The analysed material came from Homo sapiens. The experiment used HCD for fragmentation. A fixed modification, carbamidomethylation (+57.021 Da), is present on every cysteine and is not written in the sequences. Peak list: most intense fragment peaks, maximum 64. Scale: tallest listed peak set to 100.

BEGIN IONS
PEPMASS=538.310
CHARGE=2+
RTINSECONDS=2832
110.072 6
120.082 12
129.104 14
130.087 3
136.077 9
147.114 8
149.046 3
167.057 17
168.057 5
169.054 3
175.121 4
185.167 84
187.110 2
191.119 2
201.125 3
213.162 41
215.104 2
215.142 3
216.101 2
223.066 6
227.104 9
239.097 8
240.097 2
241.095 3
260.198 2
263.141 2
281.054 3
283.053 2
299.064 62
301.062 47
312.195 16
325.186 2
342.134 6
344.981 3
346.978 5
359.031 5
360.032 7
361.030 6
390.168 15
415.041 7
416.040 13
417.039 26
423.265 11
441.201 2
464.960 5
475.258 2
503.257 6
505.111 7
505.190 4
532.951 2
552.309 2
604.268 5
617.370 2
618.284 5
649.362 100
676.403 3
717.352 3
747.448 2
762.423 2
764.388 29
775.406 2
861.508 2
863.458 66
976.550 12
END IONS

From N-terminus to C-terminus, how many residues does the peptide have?
Number of residues: 9.

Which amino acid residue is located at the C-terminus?
K (lysine).

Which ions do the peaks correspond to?
y1-H2O (129.10) | y1-NH3 (130.09) | Y immonium (136.08) | y1 (147.11) | a2 (185.17) | int VD-CO (187.11) | b2 (213.16) | int VD (215.10) | int PE (227.10) | y2 (260.20) | y5^2 (325.19) | int DPE (342.13) | int PEY (390.17) | y3 (423.27) | int VDPE (441.20) | int PEYL (503.26) | y4 (552.31) | y5 (649.36) | y6 (764.39) | y7 (863.46) | y8 (976.55)

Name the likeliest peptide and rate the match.
VLVDPEYLK (prob. 99%)

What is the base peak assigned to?
m/z 649.362: y5, the last 5 residues (PEYLK), charge 1+.

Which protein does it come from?
Arrestin-C (ARR3, P36575), residues 37 to 45; the same sequence is also encoded elsewhere (other genes: 1).